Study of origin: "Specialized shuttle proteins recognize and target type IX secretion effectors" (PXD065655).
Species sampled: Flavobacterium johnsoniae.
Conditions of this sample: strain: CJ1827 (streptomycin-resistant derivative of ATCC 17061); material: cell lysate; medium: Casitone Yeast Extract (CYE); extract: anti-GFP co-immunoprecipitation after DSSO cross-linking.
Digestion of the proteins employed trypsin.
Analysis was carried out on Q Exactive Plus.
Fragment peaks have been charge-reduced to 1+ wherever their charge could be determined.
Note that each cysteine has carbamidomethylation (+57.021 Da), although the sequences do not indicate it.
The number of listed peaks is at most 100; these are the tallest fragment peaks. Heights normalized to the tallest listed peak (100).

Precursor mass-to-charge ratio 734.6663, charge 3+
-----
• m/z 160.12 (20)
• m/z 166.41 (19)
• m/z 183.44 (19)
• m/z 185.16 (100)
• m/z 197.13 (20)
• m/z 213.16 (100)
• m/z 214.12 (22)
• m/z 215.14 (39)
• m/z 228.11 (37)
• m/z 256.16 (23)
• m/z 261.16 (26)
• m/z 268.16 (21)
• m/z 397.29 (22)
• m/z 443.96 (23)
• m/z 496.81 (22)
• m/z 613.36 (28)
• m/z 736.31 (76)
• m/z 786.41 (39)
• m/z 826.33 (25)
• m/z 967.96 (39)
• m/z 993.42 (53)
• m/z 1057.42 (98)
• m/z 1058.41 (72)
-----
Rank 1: VILATDGDFNVGSSSNSDM(+15.99)EK
Estimated probability: 90%
Elemental formula: C90H144N24O38S
Precursor mass error: -1.1 ppm
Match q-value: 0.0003
Interpreted peaks: {"185.16": "a2", "213.16": "b2", "1057.42": "y10", "613.36": "b6", "826.33": "y7", "397.29": "b4"}